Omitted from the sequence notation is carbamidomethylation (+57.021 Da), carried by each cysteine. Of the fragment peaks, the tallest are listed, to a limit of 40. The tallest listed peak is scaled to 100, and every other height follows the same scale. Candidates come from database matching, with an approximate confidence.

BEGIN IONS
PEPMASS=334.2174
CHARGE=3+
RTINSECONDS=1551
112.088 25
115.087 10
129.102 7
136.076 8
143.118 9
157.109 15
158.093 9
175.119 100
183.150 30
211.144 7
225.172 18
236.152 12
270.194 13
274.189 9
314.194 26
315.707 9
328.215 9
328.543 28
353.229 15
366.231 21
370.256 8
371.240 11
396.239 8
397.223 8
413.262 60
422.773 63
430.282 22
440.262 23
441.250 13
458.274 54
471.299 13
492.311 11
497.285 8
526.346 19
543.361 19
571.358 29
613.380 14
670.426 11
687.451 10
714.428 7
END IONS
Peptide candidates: {"RLTSLVRR": "99%"}
PTMs: none
Calculated monoisotopic mass: 999.6301 Da
Precursor error: +0.2 ppm
Intensity explained: 78%
Cleavages seen: 7 of 7
Protein match: N-chimaerin (CHN1, P15882)
Location: 183-190
Taxon: Homo sapiens
Residues the ladder does not order: none
Peak identities: [(112.088, "imm(R-NH3)"), (157.109, "y_1-H2O"), (158.093, "y_1-NH3"), (175.119, "y_1"), (270.194, "b_2"), (314.194, "y_2-NH3"), (315.707, "y_5^2"), (328.215, "parent-H2O^3"), (328.543, "parent-NH3^3"), (353.229, "b_3-H2O"), (366.231, "y_6^2"), (371.240, "b_3"), (413.262, "y_3-NH3"), (422.773, "y_7^2"), (430.282, "a_4"), (440.262, "b_4-H2O"), (441.250, "b_4-NH3"), (458.274, "b_4"), (526.346, "y_4-NH3"), (543.361, "a_5"), (571.358, "b_5"), (613.380, "y_5-NH3"), (670.426, "b_6"), (714.428, "y_6-NH3")]

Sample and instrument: Species: Homo sapiens. The sample was digested using trypsin. Fragmented using HCD.